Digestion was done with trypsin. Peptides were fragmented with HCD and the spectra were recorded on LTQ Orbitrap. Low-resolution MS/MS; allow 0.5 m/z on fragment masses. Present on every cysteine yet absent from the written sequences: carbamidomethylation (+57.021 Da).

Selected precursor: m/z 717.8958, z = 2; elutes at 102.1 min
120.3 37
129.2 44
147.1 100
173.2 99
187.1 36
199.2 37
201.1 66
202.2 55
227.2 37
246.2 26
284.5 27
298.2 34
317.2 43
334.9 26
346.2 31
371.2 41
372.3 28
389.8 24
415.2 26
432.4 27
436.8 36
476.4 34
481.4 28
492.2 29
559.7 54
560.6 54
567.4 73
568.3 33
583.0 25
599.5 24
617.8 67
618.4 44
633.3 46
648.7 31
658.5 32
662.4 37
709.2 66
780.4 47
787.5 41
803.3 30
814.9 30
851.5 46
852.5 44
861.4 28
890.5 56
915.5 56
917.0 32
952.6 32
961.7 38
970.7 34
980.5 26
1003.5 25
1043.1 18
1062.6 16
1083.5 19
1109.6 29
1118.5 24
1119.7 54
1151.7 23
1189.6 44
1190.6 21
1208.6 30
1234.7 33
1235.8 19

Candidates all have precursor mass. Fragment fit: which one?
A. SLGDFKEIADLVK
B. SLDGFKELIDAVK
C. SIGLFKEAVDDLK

(B)
Matched b and y ion counts: 14 for A, 19 for B and 6 for C.

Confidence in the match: 99%
Fragment matches: 120.3 [immonium F], 147.1 [y1], 173.2 [a2], 201.1 [b2], 246.2 [y2], 298.2 [b3-H2O], 317.2 [y3], 415.2 [y4-NH3], 432.4 [y4], 560.6 [y10^2+], 617.8 [y11^2+], 658.5 [y6], 709.2 [parent-H2O^2+], 787.5 [y7], 890.5 [b8], 915.5 [y8], 1003.5 [b9], 1062.6 [y9], 1118.5 [b10], 1119.7 [y10], 1189.6 [b11], 1190.6 [b11 isotope], 1234.7 [y11], 1235.8 [y11 isotope]